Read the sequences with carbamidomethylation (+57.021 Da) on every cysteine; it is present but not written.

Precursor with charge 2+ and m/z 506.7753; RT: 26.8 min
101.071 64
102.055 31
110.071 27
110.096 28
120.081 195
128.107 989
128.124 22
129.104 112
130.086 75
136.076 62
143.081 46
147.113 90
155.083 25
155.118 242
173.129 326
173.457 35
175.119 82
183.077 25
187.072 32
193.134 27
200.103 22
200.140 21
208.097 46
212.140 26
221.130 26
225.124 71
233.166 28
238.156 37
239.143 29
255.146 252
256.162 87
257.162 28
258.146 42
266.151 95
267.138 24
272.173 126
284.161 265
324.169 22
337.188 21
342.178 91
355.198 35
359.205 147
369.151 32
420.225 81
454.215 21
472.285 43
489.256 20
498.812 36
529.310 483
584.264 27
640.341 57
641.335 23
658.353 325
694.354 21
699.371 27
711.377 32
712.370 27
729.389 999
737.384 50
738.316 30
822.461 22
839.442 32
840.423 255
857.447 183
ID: [Acetyl]-LQAEGLSPR 0.80
Observed mass: 1011.536 Da
Labelled peaks:
101.071 64 imm(Q)
102.055 31 imm(E)
110.071 27 n/a
110.096 28 n/a
120.081 195 n/a
128.107 989 a1
128.124 22 n/a
129.104 112 n/a
130.086 75 n/a
136.076 62 n/a
143.081 46 n/a
147.113 90 n/a
155.083 25 n/a
155.118 242 n/a
173.129 326 n/a
173.457 35 n/a
175.119 82 y1
183.077 25 n/a
187.072 32 int. EG
193.134 27 n/a
200.103 22 int. QA
200.140 21 n/a
208.097 46 n/a
212.140 26 n/a
221.130 26 n/a
225.124 71 n/a
233.166 28 n/a
238.156 37 n/a
239.143 29 n/a
255.146 252 y2-NH3
256.162 87 n/a
257.162 28 n/a
258.146 42 int. GLS
266.151 95 b2-H2O
267.138 24 b2-NH3
272.173 126 y2
284.161 265 b2
324.169 22 n/a
337.188 21 b3-H2O
342.178 91 y3-NH3
355.198 35 b3
359.205 147 y3
369.151 32 n/a
420.225 81 y8-H2O^2+
454.215 21 n/a
472.285 43 y4
489.256 20 n/a
498.812 36 n/a
529.310 483 y5
584.264 27 n/a
640.341 57 y6-H2O
641.335 23 n/a
658.353 325 y6
694.354 21 n/a
699.371 27 n/a
711.377 32 y7-H2O
712.370 27 y7-NH3
729.389 999 y7
737.384 50 n/a
738.316 30 n/a
822.461 22 n/a
839.442 32 y8-H2O
840.423 255 y8-NH3
857.447 183 y8

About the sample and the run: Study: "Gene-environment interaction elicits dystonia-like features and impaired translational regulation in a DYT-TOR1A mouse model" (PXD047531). Organism: Mus musculus. Protease for the digest: trypsin. Acquisition: HCD on Orbitrap Fusion.